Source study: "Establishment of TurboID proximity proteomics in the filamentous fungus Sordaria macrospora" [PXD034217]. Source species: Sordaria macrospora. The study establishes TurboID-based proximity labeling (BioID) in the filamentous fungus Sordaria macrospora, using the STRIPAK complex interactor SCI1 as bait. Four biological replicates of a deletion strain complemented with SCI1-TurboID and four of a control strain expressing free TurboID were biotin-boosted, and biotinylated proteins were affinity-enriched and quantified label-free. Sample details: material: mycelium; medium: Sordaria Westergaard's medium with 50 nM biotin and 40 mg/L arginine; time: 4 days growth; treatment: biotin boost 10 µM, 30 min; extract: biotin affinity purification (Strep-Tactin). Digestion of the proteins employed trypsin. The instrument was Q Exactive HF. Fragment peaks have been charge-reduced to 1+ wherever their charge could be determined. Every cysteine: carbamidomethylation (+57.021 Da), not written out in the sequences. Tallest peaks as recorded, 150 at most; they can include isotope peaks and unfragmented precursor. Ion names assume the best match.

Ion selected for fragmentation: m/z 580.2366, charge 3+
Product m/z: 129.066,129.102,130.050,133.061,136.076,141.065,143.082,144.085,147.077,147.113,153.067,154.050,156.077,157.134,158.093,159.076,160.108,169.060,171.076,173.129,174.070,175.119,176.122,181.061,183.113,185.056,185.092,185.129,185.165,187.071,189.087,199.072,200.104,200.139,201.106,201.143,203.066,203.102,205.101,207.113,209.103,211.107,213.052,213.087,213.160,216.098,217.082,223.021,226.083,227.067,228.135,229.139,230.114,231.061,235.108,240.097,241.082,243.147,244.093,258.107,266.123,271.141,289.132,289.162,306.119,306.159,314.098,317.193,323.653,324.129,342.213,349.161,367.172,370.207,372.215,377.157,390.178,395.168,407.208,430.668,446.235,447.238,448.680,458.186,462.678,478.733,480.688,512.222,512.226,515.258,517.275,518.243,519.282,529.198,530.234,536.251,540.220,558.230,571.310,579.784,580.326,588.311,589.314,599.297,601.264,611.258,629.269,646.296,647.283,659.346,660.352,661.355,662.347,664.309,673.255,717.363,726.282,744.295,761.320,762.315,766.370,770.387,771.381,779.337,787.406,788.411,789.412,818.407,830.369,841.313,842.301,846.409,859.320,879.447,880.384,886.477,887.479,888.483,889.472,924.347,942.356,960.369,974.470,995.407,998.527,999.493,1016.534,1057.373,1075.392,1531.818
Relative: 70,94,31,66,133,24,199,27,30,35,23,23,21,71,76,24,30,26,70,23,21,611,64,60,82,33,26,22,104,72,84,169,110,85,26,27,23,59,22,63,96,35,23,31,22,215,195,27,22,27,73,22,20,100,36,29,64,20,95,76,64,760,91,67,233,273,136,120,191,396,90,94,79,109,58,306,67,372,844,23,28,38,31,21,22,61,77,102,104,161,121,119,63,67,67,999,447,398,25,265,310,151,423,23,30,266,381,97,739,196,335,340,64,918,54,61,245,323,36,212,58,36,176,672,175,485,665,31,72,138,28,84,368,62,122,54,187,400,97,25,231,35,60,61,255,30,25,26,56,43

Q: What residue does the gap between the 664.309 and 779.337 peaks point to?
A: With a residue mass of 115.027, aspartate (D) matches the gap of 115.028.

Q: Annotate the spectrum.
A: 175.119 y1 +R; 306.159 y2 +M; 407.208 y3 +T; 536.251 y4 +E; 664.309 y5 +Q; 779.337 y6 +D; 390.178 y6++; 880.384 y7 +T; 995.407 y8 +D; 187.071 b2 +EG; 324.129 b3 +H; 395.168 b4 +A; 558.230 b5 +Y; 629.269 b6 +A; 744.295 b7 +D; 859.320 b8 +D; 960.369 b9 +T; 480.688 b9++; 1075.392 b10 +D; 158.093 y1-NH3; 289.132 y2-NH3; 518.243 y4-H2O; 646.296 y5-H2O; 647.283 y5-NH3; 323.653 y5-H2O++; 761.320 y6-H2O; 762.315 y6-NH3; 169.060 b2-H2O; 306.119 b3-H2O; 377.157 b4-H2O; 540.220 b5-H2O; 611.258 b6-H2O; 726.282 b7-H2O; 841.313 b8-H2O; 942.356 b9-H2O; 1057.373 b10-H2O; 529.198 b10-H2O++; 159.076 a2; 367.172 a4; 530.234 a5; 189.087 int DT-CO; 199.072 int DT-H2O; 203.066 int DD-CO; 207.113 int AY-CO; 209.103 int HA; 216.098 int DQ-CO; 217.082 int DT; 230.114 int QE-CO; 231.061 int DD; 235.108 int AY; 240.097 int QE-H2O; 244.093 int DQ; 258.107 int QE; 266.123 int GHA; 136.076 Y immonium; 176.122 y1 iso1

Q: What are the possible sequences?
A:
* EGHAYADDTDQETMR (confidence 99%)

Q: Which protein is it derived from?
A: glutamate--tRNA ligase (SMACR_05130, A0A8S8ZMM9), residues 210 to 224.